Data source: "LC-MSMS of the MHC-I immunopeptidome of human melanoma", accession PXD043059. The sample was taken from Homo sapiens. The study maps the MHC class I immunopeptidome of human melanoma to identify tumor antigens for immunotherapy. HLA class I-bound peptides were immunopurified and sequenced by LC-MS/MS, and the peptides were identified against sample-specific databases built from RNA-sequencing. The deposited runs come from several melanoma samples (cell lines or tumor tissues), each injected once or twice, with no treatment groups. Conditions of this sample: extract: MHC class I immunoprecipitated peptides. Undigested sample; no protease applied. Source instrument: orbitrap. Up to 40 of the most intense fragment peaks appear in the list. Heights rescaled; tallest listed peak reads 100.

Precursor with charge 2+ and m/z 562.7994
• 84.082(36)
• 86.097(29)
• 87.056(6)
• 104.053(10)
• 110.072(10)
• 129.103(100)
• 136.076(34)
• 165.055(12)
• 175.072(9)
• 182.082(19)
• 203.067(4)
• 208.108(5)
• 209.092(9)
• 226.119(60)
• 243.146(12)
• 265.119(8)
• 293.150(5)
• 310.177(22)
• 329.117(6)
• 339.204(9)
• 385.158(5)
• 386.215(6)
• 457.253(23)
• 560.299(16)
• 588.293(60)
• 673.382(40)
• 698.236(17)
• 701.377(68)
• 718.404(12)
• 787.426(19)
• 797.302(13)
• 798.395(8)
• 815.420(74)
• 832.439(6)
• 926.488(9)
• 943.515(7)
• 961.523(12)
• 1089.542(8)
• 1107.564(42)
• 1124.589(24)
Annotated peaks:
y1+ 182.082
y2+ 310.177
b3+ 386.215
b4+ 457.253
b5+ 588.293
b6+ 701.377
b7+ 815.420
b8+ 943.515
y2-NH3+ 293.150
b7-NH3+ 798.395
b8-NH3+ 926.488
a5+ 560.299
a6+ 673.382
a7+ 787.426
p+ 1124.589
int(NK) 243.146
immonium K-NH3 84.082
immonium L/I 86.097
immonium N 87.056
immonium M 104.053
immonium Y 136.076
Matches:
  RTQAMLNKY | 0.99
Elemental formula: C48H81N15O14S | Theoretical neutral mass: 1123.5808 Da | Error: +3.1 ppm | Matched intensity: 60% | Backbone bonds with an ion: 6 of 8 | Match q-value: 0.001 | Stretches of unproven order: R1-Q3